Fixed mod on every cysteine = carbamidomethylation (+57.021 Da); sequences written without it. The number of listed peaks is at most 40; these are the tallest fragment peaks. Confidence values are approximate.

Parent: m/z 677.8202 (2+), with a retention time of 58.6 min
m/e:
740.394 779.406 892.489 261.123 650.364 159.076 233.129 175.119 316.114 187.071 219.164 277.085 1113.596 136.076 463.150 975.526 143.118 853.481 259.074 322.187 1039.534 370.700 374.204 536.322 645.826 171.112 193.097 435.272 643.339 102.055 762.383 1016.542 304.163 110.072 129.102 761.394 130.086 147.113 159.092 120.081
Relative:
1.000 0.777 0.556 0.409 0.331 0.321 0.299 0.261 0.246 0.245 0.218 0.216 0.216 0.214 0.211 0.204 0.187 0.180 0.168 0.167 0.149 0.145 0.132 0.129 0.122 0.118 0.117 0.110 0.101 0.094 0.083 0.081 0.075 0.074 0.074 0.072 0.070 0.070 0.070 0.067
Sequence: DAEM[Oxidation]IENTLFR - very strong
Monoisotopic mass: 1353.6235 Da
Precursor mass error: +1.8 ppm
Matched intensity: 53%
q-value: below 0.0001
Protein's organism: Drosophila melanogaster
Measured neutral mass: 1353.626 Da
Stretches of unproven order: D1-A2
Fragment assignments:
mz,ion
102.055,E immonium
120.081,F immonium
159.076,a2+
175.119,y1+
187.071,b2+
259.074,int(EM[Oxidation]-H2O)
277.085,int(EM[Oxidation])
316.114,b3+
322.187,y2+
435.272,y3+
463.150,b4+
536.322,y4+
650.364,y5+
761.394,y6-H2O+
762.383,y6-NH3+
779.406,y6+
892.489,y7+
975.526,y8-CH4SO+
1039.534,y8+
Further peaks fit a co-eluting peptide: GIAPYLPPLEER [z=2] - b2+ 171.112, y2+ 304.163, y5+ 643.339, y6+ 740.394, y7+ 853.481, y8+ 1016.542, y9+ 1113.596

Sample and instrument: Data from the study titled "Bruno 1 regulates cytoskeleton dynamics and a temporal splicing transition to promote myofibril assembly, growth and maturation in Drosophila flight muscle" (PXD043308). Species sampled: Drosophila melanogaster. The sample: material: flight muscle. Cleavage enzyme: trypsin. Note that the data were acquired on Q Exactive HF with HCD fragmentation.